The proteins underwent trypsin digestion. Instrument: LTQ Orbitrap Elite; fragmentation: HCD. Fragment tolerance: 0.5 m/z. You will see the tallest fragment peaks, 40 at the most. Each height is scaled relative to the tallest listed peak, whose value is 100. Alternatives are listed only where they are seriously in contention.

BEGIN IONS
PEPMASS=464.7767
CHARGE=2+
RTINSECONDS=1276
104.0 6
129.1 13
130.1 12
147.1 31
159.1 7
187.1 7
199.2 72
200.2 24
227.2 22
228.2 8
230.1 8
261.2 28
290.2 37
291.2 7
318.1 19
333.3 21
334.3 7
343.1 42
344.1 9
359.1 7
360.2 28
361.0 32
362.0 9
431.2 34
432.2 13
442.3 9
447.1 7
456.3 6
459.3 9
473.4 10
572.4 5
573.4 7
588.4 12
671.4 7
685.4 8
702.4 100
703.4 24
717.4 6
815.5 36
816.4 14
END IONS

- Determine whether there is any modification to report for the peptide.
  No, none to report.

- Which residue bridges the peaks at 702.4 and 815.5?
  The observed gap, 113.1, agrees with the residue mass of leucine or isoleucine (L/I), 113.1.

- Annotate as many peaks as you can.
  147.1 y1 +K, 261.2 y2 +N, 360.2 y3 +V, 473.4 y4 +I, 588.4 y5 +D, 702.4 y6 +N, 815.5 y7 +L, 227.2 b2 +IL, 129.1 y1-H2O, 685.4 y6-NH3, 199.2 a2, 703.4 y6 M+1, 816.4 y7 M+1

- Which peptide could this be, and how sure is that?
  ILNDIVNK - firm

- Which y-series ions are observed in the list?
  y1, y2, y3, y4, y5, y6 and y7.

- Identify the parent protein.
  Orn/DAP/Arg decarboxylase 2 (Ccel_2511, B8I674, Ruminiclostridium cellulolyticum), residues 5 to 12.

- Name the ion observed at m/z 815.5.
  m/z 815.5 is due to y7, that is, the last 7 residues (LNDIVNK), charge 1+.